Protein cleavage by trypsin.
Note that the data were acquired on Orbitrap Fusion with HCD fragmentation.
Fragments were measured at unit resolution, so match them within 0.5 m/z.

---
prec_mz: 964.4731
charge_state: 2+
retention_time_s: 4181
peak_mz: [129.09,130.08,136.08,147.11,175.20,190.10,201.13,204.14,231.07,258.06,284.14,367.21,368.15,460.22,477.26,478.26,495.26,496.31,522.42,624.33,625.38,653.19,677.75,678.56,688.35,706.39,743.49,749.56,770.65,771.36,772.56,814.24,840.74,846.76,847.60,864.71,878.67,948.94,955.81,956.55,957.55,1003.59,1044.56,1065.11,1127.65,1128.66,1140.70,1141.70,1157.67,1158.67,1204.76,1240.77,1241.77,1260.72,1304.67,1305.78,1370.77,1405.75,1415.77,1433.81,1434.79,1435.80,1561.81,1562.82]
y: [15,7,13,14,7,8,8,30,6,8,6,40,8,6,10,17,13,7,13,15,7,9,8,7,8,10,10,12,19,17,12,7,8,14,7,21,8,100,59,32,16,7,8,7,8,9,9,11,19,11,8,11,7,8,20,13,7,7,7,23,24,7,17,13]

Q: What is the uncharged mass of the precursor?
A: A neutral mass of 1926.932 Da follows from (m/z − 1.00728) × 2.

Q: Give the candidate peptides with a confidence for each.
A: EATEQEIRSLFEQYGK (confident)

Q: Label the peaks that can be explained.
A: 147.11 (y1); 204.14 (y2); 367.21 (y3); 495.26 (y4); 624.33 (y5); 771.36 (y6); 1127.65 (y9); 1240.77 (y10); 749.56 (y12++); 864.71 (y14++); 201.13 (b2); 688.35 (b6); 1044.56 (b9); 1157.67 (b10); 1304.67 (b11); 1433.81 (b12); 1561.81 (b13); 129.09 (y1-H2O); 477.26 (y4-H2O); 478.26 (y4-NH3); 284.14 (b3-H2O); 1415.77 (b12-H2O); 1405.75 (a12); 955.81 (parent-H2O++); 136.08 (immonium Y); 368.15 (y3 isotope); 625.38 (y5 isotope); 1158.67 (b10 isotope); 1241.77 (y10 isotope); 1305.78 (b11 isotope); 1434.79 (b12 isotope); 1562.82 (b13 isotope)

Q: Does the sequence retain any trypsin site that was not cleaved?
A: missed=1; after R8.

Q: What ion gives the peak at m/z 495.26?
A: What appears at m/z 495.26 is y4, namely the last 4 residues (QYGK), charge 1+.

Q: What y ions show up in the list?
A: y1, y2, y3, y4, y5, y6, y9, y10, y12 and y14.

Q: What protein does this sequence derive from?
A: RNA-binding protein 4B (RBM4B, Q9BQ04), residues 12 to 27; the same sequence is also encoded elsewhere (other genes: 1).